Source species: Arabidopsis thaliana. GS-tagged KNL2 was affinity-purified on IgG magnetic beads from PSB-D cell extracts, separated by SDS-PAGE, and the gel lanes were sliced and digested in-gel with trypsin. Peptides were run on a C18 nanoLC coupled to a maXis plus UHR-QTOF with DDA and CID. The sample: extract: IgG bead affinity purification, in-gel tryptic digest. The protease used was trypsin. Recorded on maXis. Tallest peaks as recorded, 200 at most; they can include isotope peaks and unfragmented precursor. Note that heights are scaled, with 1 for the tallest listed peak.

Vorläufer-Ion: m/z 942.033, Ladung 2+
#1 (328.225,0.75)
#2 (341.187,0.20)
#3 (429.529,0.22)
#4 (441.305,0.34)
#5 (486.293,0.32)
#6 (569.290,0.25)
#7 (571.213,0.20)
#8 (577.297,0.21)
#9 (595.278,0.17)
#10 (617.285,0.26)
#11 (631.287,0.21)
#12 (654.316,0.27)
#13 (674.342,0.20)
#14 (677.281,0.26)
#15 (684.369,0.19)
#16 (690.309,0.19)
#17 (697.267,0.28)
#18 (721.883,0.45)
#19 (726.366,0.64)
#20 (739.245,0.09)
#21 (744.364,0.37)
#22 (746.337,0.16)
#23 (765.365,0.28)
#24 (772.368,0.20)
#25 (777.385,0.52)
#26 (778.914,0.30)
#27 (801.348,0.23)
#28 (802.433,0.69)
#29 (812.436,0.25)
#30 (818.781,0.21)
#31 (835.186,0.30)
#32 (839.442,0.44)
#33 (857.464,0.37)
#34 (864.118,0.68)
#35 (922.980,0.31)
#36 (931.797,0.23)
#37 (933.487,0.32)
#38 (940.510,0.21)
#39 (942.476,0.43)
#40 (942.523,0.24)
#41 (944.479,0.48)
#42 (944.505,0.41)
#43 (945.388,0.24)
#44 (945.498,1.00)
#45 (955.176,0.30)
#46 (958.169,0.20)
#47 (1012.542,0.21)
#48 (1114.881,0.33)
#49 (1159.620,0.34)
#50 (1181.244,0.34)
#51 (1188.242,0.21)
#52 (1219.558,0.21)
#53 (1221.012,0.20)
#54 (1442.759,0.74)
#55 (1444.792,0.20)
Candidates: {"TLLLPSVNVFNAQPLEK": "90%"}
PTMs: none
Molecular formula: C87H143N21O25
Theoretical neutral mass: 1882.0564 Da
Cleavages seen: 4 of 16
Neutral mass: 1882.051 Da
Residues whose order the peaks leave open: T1-L3, P5-V7, N8-Q13, P14-K17
Matched peaks:
328.23  b3
441.31  b4
486.29  y4
721.88  y13++
1159.62  y10
1442.76  y13